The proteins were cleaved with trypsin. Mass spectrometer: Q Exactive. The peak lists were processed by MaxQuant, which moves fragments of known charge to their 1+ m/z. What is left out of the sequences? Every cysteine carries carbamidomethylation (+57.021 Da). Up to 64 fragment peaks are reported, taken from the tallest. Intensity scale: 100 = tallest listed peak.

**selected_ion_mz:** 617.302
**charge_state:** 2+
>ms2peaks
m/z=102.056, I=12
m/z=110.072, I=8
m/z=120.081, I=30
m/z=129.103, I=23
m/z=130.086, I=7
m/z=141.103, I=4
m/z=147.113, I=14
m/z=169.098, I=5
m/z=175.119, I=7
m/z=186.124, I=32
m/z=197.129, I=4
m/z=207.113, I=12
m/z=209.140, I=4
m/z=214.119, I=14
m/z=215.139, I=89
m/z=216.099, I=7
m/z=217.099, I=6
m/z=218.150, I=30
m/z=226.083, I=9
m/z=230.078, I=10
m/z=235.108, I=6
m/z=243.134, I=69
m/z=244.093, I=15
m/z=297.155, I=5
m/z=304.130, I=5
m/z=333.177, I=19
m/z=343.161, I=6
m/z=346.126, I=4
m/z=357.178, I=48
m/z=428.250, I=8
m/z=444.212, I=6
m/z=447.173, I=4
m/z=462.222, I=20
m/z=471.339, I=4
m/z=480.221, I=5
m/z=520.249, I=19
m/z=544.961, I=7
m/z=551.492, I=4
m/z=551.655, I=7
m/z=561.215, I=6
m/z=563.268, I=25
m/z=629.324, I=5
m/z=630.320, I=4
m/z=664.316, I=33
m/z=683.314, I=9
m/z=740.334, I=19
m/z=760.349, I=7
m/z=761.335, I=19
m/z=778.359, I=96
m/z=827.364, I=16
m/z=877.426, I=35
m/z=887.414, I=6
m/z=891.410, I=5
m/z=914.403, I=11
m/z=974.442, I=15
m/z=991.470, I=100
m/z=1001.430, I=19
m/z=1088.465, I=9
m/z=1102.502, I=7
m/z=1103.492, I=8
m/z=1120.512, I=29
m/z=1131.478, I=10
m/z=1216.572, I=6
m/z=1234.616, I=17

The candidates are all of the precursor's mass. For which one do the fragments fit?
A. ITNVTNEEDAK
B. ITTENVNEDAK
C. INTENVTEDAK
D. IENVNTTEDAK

Answer: D

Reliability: 99%
Labelled peaks: 102.056 imm. E | 129.103 y1-H2O | 130.086 y1-NH3 | 147.113 y1 | 186.124 internal NV-CO | 214.119 internal NV | 215.139 a2 | 216.099 internal NT | 218.150 y2 | 226.083 internal EN-H2O | 243.134 b2 | 244.093 internal EN | 333.177 y3 | 343.161 internal ENV | 346.126 internal TED | 357.178 b3 | 444.212 y4-H2O | 447.173 internal TTED | 462.222 y4 | 563.268 y5 | 664.316 y6 | 760.349 y7-H2O | 761.335 y7-NH3 | 778.359 y7 | 877.426 y8 | 974.442 y9-NH3 | 991.470 y9 | 1102.502 y10-H2O | 1103.492 y10-NH3 | 1120.512 y10